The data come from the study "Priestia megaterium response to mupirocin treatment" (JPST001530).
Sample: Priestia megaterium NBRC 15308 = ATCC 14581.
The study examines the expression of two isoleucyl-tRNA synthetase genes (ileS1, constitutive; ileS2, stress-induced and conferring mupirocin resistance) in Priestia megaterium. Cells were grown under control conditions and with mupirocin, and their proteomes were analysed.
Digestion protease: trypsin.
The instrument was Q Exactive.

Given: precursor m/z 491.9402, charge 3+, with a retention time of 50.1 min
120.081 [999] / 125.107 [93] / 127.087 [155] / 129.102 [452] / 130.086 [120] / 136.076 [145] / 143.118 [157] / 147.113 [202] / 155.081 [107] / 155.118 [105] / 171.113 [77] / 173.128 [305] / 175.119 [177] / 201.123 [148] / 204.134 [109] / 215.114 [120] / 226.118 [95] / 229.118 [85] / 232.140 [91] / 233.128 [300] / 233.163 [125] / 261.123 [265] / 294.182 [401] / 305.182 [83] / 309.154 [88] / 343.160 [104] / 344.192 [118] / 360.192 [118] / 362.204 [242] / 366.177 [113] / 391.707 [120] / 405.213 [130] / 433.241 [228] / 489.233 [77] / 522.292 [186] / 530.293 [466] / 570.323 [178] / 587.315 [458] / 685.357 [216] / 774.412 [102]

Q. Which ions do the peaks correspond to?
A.
m/z 120.081: F immonium
m/z 127.087: GP-CO internal
m/z 129.102: y1-H2O
m/z 130.086: y1-NH3
m/z 143.118: GI-CO internal
m/z 147.113: y1
m/z 155.081: GP internal
m/z 171.113: GI internal
m/z 201.123: DL-CO internal
m/z 204.134: y2
m/z 226.118: b2-NH3
m/z 229.118: DL internal
m/z 305.182: y3
m/z 343.160: NDL internal
m/z 344.192: y4-H2O
m/z 362.204: y4
m/z 433.241: y5
m/z 530.293: y6
m/z 570.323: b5
m/z 587.315: y7
m/z 774.412: b7

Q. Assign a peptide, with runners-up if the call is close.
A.
1) KNDLVFGIGPAGTGK | 0.99

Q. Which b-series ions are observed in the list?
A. b5 and b7.

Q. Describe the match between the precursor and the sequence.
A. We calculate m/z 491.9402, so the error is 0.0 ppm.